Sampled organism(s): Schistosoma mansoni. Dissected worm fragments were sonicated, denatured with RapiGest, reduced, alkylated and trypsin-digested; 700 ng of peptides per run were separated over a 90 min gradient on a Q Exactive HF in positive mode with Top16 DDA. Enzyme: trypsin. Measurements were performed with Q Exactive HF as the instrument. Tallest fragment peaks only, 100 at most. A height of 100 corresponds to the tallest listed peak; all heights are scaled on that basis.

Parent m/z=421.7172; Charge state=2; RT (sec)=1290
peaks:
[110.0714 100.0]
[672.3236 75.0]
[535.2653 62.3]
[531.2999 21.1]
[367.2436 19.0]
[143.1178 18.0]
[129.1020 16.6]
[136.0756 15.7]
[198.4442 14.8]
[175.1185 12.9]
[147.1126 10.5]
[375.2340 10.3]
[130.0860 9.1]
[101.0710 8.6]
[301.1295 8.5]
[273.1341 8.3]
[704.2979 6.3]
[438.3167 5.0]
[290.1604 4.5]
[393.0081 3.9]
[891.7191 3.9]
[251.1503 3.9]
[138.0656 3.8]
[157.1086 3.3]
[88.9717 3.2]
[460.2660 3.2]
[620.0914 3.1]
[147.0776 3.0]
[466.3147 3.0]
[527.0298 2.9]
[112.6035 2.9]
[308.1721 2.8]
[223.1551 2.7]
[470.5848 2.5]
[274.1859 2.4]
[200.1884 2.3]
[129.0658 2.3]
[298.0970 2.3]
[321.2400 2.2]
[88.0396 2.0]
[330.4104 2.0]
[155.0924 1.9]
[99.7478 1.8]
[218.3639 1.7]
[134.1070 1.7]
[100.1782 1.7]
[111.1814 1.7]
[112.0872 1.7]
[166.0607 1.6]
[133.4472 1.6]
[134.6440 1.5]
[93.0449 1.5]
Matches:
- SSHAWVR (prob. 0.95)
Calculated monoisotopic mass: 841.4195 Da; From protein: Phosphorylase b kinase regulatory subunit (A0A3Q0KPK2); Protein's organism: Schistosoma mansoni
Identified fragments:
- y1, 175.1185
- y2, 274.1859
- y3, 460.2660
- y4, 531.2999
- y1-H2O, 157.1086
- a2, 147.0776
- imm. H, 110.0714
- imm. R-NH3, 112.0872